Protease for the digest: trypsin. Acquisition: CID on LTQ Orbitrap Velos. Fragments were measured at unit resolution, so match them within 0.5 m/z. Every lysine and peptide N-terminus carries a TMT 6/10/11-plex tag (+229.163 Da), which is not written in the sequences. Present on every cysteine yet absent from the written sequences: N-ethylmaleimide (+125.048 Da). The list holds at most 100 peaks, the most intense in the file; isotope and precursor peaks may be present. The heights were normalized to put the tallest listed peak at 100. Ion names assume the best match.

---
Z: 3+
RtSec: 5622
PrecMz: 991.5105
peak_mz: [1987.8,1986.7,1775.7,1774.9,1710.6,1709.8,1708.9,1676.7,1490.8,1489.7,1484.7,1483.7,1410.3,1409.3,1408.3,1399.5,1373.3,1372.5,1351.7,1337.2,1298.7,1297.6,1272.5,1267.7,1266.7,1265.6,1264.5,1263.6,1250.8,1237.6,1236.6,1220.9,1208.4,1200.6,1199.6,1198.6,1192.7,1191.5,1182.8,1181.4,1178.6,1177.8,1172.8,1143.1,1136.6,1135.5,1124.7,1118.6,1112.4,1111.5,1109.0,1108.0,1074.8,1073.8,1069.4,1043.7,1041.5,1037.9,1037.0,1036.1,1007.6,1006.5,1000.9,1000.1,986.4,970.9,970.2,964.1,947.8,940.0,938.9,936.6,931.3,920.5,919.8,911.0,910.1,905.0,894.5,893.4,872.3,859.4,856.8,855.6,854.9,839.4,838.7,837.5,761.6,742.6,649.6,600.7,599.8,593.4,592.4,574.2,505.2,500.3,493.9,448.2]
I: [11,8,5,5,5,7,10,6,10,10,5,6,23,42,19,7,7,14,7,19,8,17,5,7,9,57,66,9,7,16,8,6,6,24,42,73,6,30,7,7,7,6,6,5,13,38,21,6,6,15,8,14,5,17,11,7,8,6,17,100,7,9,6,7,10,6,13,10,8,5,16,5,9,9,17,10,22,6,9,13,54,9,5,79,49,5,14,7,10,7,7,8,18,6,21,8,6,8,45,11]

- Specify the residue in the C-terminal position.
  Arginine, written R.

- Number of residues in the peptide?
  Length: 21 residues.

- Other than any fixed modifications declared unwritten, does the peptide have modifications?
  No, there is none to report.

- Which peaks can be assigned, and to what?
  y3 500.3
y5 986.4
y5 2+ 493.9
y7 1198.6
y7 2+ 599.8
y8 1297.6
y9 1483.7
y11 1708.9
y11 2+ 854.9
y12 2+ 919.8
y15 2+ 1069.4
y17 2+ 1191.5
y19 2+ 1263.6
b2 448.2
b3 505.2
b4 592.4
b7 893.4
b8 1006.5
b9 1135.5
b10 1264.5
b12 1489.7
b13 2+ 838.7
b14 1774.9
b15 2+ 936.6
b17 2+ 1172.8
b18 2+ 1237.6
b4-H2O 574.2
b4 13C 593.4
b7 13C 894.5
b8 13C 1007.6
b9 13C 1136.6
y7 13C 1199.6
b10 13C 1265.6
y8 13C 1298.7
y9 13C 1484.7
b12 13C 1490.8
y11 13C 1709.8
b14 13C 1775.7

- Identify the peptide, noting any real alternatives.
  1) AFGSPFGLEEPQWVPDKECPR | confident